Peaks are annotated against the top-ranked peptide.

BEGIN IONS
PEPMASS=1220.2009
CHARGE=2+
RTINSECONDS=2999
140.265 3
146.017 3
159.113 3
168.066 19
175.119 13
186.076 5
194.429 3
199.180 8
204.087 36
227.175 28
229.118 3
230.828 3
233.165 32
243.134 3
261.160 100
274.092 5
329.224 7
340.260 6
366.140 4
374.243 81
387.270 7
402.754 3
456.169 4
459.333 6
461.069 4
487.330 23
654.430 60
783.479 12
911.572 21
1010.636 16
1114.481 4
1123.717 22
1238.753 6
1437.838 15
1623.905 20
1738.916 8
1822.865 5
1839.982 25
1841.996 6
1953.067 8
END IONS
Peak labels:
175.119 y1
199.180 internal LI-28
227.175 internal LI
229.118 internal DI
233.165 a2
261.160 b2
340.260 internal LIL
374.243 b3
387.270 y3
459.333 a4
487.330 b4
654.430 y6
783.479 y7
911.572 y8
1010.636 y9
1123.717 y10
1238.753 y11
1437.838 y13
1623.905 y15
1738.916 y16
1839.982 y17
1953.067 y18
Possible identities:
* FLILITDGEAQDIVKEPAVVLR: firm, 99%
Elemental formula: C112H187N27O33
Cleavages seen: 15 of 21
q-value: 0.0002

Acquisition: Species sampled: Homo sapiens. Conditions of this sample: clinical group: healthy. For digestion, trypsin was used. Acquisition: HCD on Q Exactive.